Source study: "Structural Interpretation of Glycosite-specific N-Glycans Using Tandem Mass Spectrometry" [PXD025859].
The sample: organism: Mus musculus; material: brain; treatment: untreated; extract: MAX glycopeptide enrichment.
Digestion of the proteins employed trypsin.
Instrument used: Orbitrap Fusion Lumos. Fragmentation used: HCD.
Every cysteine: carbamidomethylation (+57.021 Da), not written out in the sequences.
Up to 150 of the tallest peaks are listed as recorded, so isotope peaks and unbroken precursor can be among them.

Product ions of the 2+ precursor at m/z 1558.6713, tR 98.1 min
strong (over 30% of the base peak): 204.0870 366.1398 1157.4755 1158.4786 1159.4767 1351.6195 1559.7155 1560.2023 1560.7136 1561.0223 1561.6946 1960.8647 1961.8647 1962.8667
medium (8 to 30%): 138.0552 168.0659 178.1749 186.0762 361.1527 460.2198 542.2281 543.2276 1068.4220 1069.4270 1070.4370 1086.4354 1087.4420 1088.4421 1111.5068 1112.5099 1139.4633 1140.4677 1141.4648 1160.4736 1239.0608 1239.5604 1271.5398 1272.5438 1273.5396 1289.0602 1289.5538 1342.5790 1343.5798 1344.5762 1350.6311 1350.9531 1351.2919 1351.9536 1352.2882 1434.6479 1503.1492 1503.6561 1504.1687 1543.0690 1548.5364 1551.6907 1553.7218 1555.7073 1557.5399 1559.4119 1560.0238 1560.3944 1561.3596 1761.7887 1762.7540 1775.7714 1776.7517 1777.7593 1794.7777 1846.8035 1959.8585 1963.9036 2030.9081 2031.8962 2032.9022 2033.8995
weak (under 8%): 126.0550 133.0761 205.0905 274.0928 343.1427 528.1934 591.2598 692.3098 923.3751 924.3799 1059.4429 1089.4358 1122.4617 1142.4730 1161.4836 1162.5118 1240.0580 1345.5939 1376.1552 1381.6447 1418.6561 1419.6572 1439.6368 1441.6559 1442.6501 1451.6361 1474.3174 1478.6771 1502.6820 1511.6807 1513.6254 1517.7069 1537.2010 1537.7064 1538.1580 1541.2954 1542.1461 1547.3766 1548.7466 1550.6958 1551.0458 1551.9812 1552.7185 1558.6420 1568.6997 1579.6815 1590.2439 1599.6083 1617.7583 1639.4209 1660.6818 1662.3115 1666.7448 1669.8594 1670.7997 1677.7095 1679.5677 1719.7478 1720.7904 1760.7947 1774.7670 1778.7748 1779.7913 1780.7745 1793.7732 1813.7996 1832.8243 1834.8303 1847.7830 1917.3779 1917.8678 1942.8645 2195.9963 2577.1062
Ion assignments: 542.2281 (y4); 1111.5068 (y10); 1271.5398 (y11); 1342.5790 (y12); 1441.6559 (y13); 1775.7714 (y16); 1959.8585 (y18); 2030.9081 (y19); 361.1527 (b3); 460.2198 (b4); 591.2598 (b5); 692.3098 (b6); 923.3751 (b8); 1086.4354 (b9); 1157.4755 (b10); 1774.7670 (b16); 343.1427 (b3-H2O); 1068.4220 (b9-H2O); 1139.4633 (b10-H2O); 543.2276 (y4+i); 924.3799 (b8+i); 1069.4270 (b9-H2O+i); 1070.4370 (b9-H2O+2i); 1087.4420 (b9+i); 1088.4421 (b9+2i); 1089.4358 (b9+3i); 1112.5099 (y10+i); 1140.4677 (b10-H2O+i); 1141.4648 (b10-H2O+2i); 1142.4730 (b10-H2O+3i); 1158.4786 (b10+i); 1159.4767 (b10+2i); 1160.4736 (b10+3i); 1272.5438 (y11+i); 1273.5396 (y11+2i); 1343.5798 (y12+i); 1344.5762 (y12+2i); 1442.6501 (y13+i)
Peptide: SSWVMTCAYAPSGNYVACGGLDNICSIY 90%
Modifications: only the fixed ones; Formula: C134H198N34O44S4; Intensity explained: 28%; Bonds covered: 13 of 27; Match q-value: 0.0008; Observed mass: 3115.328 Da; Termini: one end was not made by the enzyme